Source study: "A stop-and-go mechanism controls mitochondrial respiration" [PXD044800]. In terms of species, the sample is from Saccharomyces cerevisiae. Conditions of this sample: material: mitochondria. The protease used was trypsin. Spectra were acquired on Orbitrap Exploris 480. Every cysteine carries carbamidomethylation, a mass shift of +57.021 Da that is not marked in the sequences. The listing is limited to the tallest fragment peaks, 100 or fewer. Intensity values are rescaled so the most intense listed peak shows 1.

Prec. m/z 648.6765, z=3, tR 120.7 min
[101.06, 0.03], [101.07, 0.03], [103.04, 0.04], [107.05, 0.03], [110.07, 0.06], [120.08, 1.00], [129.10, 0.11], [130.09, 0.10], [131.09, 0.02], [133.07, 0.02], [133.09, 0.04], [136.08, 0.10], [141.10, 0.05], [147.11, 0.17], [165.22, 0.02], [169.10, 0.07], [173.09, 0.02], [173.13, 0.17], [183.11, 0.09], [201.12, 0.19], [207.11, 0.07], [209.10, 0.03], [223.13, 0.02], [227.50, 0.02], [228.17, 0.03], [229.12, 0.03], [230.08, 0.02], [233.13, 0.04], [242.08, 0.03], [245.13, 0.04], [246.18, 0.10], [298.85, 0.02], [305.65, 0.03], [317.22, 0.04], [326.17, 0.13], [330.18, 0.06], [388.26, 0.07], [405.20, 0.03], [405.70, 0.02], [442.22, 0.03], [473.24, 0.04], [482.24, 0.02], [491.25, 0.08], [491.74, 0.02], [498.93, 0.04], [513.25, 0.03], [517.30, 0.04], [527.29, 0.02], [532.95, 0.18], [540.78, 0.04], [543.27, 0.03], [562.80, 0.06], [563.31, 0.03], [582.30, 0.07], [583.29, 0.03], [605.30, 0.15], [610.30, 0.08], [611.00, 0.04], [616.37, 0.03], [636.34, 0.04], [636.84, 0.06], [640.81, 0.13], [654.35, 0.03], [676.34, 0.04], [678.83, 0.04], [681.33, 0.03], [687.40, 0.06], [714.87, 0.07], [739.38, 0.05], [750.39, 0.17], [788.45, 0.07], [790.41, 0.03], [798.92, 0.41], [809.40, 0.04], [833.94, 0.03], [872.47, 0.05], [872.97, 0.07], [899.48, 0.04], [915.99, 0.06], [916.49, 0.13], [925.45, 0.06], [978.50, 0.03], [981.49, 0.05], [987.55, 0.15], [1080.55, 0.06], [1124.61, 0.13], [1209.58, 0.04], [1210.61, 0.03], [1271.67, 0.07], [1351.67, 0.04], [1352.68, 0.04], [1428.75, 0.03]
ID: unassigned